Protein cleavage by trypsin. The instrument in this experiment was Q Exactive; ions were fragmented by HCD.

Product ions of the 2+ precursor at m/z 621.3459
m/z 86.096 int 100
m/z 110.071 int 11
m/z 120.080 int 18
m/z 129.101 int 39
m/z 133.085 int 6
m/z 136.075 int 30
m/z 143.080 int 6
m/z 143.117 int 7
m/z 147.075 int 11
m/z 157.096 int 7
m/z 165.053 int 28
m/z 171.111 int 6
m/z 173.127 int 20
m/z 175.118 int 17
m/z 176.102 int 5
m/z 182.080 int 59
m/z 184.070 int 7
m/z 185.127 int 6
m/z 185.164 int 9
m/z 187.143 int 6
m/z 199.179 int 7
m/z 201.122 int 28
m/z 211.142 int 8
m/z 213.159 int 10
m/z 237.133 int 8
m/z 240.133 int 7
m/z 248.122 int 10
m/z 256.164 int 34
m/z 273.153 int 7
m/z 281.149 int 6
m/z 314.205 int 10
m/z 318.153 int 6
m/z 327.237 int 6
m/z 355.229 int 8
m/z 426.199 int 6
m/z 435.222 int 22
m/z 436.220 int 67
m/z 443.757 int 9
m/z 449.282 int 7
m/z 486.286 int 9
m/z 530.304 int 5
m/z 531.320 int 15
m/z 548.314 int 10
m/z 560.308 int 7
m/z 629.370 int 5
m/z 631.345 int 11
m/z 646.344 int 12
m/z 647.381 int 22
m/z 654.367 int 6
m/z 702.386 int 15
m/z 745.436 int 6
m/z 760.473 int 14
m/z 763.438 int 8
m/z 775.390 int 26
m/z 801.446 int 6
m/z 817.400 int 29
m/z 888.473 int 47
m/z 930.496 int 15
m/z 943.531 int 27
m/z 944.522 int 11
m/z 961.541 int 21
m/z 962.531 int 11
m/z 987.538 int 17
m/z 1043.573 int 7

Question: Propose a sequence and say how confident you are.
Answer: TPHVLVLGSGVY - 0.99

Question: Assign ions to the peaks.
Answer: 86.096 Imm-L/I; 110.071 Imm-H; 136.075 Imm-Y; 171.111 a2; 182.080 y1; 281.149 y2; 318.153 b3-H2O; 443.757 b9-H2O^2+; 449.282 int HVLV; 530.304 b5-H2O; 548.314 b5; 629.370 b6-H2O; 647.381 b6; 760.473 b7; 943.531 b10-H2O; 961.541 b10; 1043.573 y10

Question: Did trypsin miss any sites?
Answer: Missed sites: 0.

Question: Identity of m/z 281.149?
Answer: m/z: 281.149 | Ion: y2 | Description: the last 2 residues (VY), charge 1+

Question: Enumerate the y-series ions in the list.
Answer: y1, y2 and y10.